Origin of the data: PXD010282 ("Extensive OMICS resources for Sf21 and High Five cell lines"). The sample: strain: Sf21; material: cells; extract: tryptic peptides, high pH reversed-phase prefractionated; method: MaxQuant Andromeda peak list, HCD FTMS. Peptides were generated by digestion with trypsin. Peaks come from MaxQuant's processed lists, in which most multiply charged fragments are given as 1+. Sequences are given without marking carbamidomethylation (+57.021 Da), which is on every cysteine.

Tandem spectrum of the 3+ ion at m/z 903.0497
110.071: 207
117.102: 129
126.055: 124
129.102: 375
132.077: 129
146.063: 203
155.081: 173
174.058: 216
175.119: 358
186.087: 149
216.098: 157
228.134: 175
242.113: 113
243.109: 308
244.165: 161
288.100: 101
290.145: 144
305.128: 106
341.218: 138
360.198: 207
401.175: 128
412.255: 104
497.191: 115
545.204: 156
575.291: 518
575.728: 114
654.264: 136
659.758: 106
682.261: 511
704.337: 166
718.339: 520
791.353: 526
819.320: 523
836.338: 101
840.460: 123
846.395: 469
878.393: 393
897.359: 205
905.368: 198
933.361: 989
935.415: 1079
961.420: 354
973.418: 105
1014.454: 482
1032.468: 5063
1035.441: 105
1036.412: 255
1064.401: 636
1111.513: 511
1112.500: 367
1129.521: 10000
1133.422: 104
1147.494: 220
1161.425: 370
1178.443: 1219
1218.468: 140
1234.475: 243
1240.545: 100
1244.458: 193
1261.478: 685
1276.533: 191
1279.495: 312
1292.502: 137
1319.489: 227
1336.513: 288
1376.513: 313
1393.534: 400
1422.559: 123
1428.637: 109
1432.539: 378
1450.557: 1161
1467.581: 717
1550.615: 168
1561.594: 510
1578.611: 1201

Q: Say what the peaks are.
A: 110.07 [imm H], 146.06 [a1], 155.08 [internal PG], 174.06 [b1], 175.12 [y1], 186.09 [internal GQ], 216.10 [internal NT], 242.11 [internal PGS], 243.11 [internal NQ], 288.10 [b2], 360.20 [y3], 401.18 [internal SQGQ], 497.19 [internal HNMN], 545.20 [b4], 575.29 [y5], 654.26 [a5], 659.76 [b11-H2O 2+], 682.26 [b5], 704.34 [y6], 819.32 [b6], 878.39 [y8], 905.37 [a7], 933.36 [b7], 935.42 [y9], 1014.45 [y10-H2O], 1032.47 [y10], 1036.41 [a8], 1064.40 [b8], 1111.51 [y11-H2O], 1112.50 [y11-NH3], 1129.52 [y11], 1161.43 [b9-NH3], 1178.44 [b9], 1240.55 [y12-NH3], 1261.48 [b10-H2O], 1279.50 [b10], 1319.49 [b11-NH3], 1336.51 [b11], 1376.51 [b12-NH3], 1393.53 [b12], 1422.56 [a13], 1428.64 [y15], 1432.54 [b13-H2O], 1450.56 [b13], 1550.62 [a14], 1561.59 [b14-NH3], 1578.61 [b14]

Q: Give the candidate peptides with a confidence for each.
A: [Acetyl]-MNQEHHNMNTGGGQPPGSSESQGQR
P(correct): 0.99
Competing matches: none

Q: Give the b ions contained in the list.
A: b1, b2, b4, b5, b6, b7, b8, b9, b10, b11, b12, b13 and b14.

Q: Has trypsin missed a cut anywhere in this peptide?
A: No missed cleavages.

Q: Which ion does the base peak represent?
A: m/z 1129.521 is due to y11, that is, the last 11 residues (PPGSSESQGQR), charge 1+.